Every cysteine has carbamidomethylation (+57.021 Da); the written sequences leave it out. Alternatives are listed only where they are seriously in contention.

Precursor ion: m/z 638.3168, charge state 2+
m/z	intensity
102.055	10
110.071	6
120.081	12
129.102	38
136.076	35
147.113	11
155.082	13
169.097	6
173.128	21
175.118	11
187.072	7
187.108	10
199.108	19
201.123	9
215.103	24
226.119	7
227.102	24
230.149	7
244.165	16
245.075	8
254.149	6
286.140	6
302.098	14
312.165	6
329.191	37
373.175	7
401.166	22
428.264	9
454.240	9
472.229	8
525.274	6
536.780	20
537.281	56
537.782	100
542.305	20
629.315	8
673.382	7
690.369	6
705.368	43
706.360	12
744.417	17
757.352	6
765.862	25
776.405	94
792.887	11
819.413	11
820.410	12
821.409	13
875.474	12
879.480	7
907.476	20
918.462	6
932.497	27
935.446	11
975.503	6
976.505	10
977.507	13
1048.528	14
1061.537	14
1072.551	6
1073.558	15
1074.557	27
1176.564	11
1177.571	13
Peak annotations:
ion	m/z
y7	776.405
y6	705.368
y3	329.191
Y immonium	136.076
y9	932.497
b2	215.103
b4	401.166
y5	542.305
internal DEG	302.098
y10	1061.537
y11 isotope	1177.571
y8	875.474
y11	1176.564
y1	175.118
E immonium	102.055
a2	187.108
y4	428.264
prec-H2O++	629.315
a4	373.175
internal EGV	286.140
y5-NH3	525.274
internal VPG	254.149
y3-NH3	312.165
Best hit: VDEGVAYNVPGR (0.90)
Share of listed intensity explained: 40% | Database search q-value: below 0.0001 | Observed mass: 1274.619 Da | Residues whose order the peaks leave open: P10-G11

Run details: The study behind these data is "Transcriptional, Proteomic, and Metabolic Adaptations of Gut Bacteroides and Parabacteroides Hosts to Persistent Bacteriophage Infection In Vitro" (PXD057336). The digestion used trypsin. Mass spectrometer Orbitrap Exploris 480, fragmentation HCD.